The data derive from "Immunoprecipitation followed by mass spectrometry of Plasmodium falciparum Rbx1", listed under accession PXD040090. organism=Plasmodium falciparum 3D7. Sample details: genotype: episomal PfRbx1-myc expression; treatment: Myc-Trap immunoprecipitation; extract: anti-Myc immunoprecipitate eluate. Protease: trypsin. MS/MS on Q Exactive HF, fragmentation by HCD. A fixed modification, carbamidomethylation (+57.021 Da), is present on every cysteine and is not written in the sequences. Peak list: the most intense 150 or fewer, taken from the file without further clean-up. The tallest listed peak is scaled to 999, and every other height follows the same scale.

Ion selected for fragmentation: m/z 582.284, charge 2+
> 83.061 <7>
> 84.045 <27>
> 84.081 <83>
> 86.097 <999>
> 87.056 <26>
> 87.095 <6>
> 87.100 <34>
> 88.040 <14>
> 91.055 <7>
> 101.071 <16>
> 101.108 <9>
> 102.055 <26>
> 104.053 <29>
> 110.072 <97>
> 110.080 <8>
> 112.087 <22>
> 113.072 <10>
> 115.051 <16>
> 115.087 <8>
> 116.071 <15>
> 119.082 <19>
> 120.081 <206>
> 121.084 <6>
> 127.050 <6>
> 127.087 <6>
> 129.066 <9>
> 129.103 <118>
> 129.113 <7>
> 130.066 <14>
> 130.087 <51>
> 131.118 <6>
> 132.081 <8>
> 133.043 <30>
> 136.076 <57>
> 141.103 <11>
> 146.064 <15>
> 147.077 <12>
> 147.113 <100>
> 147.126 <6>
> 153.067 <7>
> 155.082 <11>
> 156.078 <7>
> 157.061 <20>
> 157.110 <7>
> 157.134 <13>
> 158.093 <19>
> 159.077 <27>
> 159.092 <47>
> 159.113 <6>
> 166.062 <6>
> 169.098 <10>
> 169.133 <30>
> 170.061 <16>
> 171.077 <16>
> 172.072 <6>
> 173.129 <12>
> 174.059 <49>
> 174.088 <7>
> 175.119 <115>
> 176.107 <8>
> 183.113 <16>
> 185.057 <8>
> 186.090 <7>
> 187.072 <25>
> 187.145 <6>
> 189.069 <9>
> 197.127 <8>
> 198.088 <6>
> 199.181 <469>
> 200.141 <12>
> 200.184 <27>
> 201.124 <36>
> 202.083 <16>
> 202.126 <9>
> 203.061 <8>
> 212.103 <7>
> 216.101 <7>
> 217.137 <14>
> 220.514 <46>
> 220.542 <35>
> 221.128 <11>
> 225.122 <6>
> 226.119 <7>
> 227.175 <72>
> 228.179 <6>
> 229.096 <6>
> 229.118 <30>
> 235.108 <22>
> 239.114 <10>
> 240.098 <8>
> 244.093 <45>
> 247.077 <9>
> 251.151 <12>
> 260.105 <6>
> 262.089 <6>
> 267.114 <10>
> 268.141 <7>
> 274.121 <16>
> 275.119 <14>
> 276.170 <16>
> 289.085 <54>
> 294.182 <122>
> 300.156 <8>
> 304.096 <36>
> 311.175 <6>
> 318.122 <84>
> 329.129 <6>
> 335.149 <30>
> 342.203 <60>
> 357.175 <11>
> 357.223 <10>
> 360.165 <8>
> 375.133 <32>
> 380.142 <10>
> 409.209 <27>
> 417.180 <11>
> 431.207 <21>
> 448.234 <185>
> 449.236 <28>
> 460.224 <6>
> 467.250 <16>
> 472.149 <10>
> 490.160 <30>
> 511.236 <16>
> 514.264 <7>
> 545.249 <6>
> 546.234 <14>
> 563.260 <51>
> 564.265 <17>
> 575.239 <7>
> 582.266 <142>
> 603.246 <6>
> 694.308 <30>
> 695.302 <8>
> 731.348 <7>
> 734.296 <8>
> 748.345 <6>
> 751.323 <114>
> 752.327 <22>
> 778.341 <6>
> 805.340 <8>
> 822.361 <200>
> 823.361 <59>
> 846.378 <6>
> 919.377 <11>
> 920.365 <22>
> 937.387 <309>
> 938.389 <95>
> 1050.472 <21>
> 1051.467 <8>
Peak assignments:
86.097: Imm-L/I
87.100: Imm-L/I iso1
88.040: Imm-D
101.071: internal-AG-CO
104.053: Imm-M
112.087: Imm-R-NH3
129.066: internal-AG
129.113: Imm-R
133.043: Imm-C(cam)
157.110: y1-H2O
158.093: y1-NH3
159.077: internal-DA-CO
175.119: y1
187.072: internal-DA
189.069: internal-GM
199.181: a2
200.184: a2 iso1
201.124: internal-ID-CO
202.126: internal-ID-CO iso1
227.175: b2
228.179: b2 iso1
229.118: internal-ID
244.093: internal-DAG
247.077: internal-MD
260.105: internal-AGM
274.121: internal-IC
300.156: internal-IDA
304.096: internal-GMD
318.122: y2-NH3
335.149: y2
342.203: b3
357.175: internal-IDAG
375.133: internal-DAGM
417.180: internal-GMDI
431.207: y3-NH3
448.234: y3
449.236: y3 iso1
545.249: y4-H2O
546.234: y4-NH3
563.260: y4
564.265: y4 iso1
694.308: y5
734.296: y6-NH3
751.323: y6
752.327: y6 iso1
805.340: y7-NH3
822.361: y7
823.361: y7 iso1
919.377: y8-H2O
920.365: y8-NH3
937.387: y8
938.389: y8 iso1
1050.472: y9
1051.467: y9 iso1
ID: LIDAGMDICR
ID confidence: 99%
Modifications: only the fixed ones
Explained intensity: 63%
Bonds covered: 9 of 9
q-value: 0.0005
Protein: Pyruvate kinase (PF3D7_0626800, C6KTA4)
Organism: Plasmodium falciparum
Precursor neutral mass: 1162.553 Da
Order taken from the database: none